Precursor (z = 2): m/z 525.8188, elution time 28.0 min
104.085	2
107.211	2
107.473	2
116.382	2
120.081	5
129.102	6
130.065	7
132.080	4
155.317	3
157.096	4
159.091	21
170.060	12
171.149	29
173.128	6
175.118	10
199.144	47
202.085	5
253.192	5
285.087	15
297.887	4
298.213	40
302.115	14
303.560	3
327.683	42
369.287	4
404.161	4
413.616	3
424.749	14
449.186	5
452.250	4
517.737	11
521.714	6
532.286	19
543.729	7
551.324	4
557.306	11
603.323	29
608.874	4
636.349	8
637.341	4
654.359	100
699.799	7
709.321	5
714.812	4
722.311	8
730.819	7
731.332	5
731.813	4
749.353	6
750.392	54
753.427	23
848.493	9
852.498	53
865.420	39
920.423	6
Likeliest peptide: VVVVPPGIDR
Assignment confidence: confident
Modifications: none; Monoisotopic mass: 1049.6233 Da; Mass error: -0.3 ppm; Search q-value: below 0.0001; Protein match: GDP-mannose-dependent alpha-(1-6)-phosphatidylinositol monomannoside mannosyltransferase (pimB1, A0A0D8FXN8); Measured neutral mass: 1049.623 Da; Stretches of unproven order: P6-D9
Ions assigned: y(1) at 175.118, y(5) at 557.306, y(6) at 654.359, y(6)^2+ at 327.683, y(7) at 753.427, y(8) at 852.498, b(2) at 199.144, b(3) at 298.213, y(6)-H2O at 636.349, a(2) at 171.149

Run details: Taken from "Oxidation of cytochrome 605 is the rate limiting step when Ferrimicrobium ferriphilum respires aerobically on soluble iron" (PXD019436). In terms of species, the sample is from Ferrimicrobium acidiphilum DSM 19497. Sample details: strain: DSM 19497; material: cells. Proteolysis was carried out with trypsin. Mass spectrometer Orbitrap Fusion, fragmentation HCD.